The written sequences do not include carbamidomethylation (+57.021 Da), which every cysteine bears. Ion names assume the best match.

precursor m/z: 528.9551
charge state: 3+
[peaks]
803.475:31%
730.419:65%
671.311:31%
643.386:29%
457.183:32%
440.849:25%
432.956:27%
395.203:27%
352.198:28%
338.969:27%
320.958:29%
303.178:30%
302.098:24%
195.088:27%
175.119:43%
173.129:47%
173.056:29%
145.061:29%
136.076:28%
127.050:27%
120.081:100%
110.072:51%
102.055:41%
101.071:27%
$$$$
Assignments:
y1 +R: 175.119
y2 +Q: 303.178
y5 +INI: 643.386
y6 +S: 730.419
b3 +TIH: 352.198
b6 +GFD: 671.311
int HG: 195.088
int HGFD: 457.183
imm. Q: 101.071
imm. H: 110.072
imm. F: 120.081
Call: TIHGFDLASINIQR - probable, 90%
Modified residues: none
Calculated mass: 1583.8420 Da
Error: +0.9 ppm
Bonds covered: 6 of 13
Taxon: Rattus norvegicus
Observed mass: 1583.843 Da
Cleavage: one end was not made by the enzyme

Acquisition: The sample under study is from Rattus norvegicus. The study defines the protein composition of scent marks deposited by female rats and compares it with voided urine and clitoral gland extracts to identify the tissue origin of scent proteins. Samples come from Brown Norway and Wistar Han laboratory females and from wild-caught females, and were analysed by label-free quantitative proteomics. Experimental condition: method: nanoLC-MS/MS, data-dependent acquisition, label-free. Proteins were proteolysed with trypsin.